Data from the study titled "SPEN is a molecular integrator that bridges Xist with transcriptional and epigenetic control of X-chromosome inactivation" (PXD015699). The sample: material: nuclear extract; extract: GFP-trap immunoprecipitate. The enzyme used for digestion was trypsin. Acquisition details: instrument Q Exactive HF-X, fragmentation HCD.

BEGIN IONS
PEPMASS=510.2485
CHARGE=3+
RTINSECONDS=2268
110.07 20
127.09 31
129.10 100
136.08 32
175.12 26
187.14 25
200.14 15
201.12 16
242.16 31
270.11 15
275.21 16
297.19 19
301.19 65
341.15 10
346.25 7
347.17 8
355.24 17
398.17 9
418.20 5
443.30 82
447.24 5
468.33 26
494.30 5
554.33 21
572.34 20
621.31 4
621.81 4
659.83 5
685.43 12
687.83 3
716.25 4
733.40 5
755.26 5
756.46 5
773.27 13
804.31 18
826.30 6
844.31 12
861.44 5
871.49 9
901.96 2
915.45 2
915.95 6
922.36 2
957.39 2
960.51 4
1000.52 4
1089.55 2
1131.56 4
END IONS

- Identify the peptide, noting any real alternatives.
  GPDQMEDALEPAKK (almost certain, 99%)

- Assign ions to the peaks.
  y1-H2O 129.10 | y4 443.30 | a2 127.09 | y5-H2O 554.33 | y5 572.34 | internal-PAK 297.19 | y2 275.21 | b3 270.11 | b7 773.27 | b8 844.31 | y6 685.43 | internal-PDQ 341.15 | y8 871.49 | b4 398.17 | y3 346.25 | b8-H2O 826.30 | y7 756.46 | b7-H2O 755.26 | y11-NH3²⁺ 621.81 | y9 1000.52 | y10 1131.56 | y11-H2O²⁺ 621.31 | internal-PDQMED 716.25 | y12²⁺ 687.83 | b9 957.39

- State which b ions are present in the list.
  b3, b4, b7, b8 and b9.